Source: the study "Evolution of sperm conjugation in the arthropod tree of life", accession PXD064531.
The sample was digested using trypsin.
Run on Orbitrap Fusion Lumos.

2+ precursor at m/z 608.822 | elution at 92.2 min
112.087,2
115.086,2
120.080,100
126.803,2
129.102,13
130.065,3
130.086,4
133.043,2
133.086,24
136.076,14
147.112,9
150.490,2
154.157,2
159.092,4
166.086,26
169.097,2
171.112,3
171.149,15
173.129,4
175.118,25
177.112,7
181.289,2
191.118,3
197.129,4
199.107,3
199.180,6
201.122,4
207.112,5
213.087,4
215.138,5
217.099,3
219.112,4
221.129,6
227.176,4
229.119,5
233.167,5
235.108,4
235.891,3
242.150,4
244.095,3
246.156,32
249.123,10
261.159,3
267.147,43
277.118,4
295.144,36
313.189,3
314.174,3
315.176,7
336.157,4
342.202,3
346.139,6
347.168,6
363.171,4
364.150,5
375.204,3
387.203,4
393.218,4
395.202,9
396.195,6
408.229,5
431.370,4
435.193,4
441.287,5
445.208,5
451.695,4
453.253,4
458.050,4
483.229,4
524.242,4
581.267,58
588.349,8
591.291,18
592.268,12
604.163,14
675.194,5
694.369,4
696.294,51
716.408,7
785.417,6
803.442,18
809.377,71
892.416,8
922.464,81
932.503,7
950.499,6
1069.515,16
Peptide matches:
  KLQAFQSFTF - secure
Formula: C59H85N13O15; Monoisotopic mass: 1215.6288 Da; Bonds covered: 4 of 9; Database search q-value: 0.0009
Annotation:
imm. F	120.080
y1	166.086
y2-H2O	249.123
internal LQA	313.189
internal SFT	336.157
b7-H2O++	393.218
y3-H2O	396.195
y4-H2O	483.229
b5	588.349
b6	716.408
b7	803.442
b8-H2O	932.503